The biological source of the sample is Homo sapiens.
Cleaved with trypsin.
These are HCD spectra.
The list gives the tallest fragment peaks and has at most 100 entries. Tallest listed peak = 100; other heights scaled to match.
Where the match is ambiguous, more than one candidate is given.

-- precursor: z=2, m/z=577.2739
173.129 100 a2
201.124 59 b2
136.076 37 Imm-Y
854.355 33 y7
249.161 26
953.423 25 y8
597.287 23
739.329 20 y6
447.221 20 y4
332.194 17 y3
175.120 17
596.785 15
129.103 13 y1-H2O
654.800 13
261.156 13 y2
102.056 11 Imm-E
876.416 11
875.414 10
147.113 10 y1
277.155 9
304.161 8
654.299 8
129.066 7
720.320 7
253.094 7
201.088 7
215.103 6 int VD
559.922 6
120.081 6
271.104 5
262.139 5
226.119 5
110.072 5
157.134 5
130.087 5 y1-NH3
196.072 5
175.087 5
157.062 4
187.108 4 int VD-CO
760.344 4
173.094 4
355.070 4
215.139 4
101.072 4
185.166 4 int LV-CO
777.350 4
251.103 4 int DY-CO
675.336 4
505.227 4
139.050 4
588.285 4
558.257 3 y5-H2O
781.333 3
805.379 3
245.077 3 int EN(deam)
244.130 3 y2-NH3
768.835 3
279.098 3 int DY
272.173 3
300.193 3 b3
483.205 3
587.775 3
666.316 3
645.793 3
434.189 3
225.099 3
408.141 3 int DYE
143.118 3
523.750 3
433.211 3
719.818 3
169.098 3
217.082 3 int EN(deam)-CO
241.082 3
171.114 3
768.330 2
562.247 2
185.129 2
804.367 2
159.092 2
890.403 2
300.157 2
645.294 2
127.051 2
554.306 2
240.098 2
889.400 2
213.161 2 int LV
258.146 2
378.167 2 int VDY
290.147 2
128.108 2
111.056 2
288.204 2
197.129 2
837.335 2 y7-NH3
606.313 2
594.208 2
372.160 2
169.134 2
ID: SLVDYEN(deam)ANK
Match probability: 0.98
Mods: deamidation on N7
Monoisotopic mass: 1152.5299 Da
Precursor error: +2.9 ppm
Bond coverage: 7 of 9
Protein match: Sorting nexin-6 (SNX6, Q9UNH7)
Residues: 316-325
Species: Homo sapiens
Order taken from the database: S1-L2, Y5-E6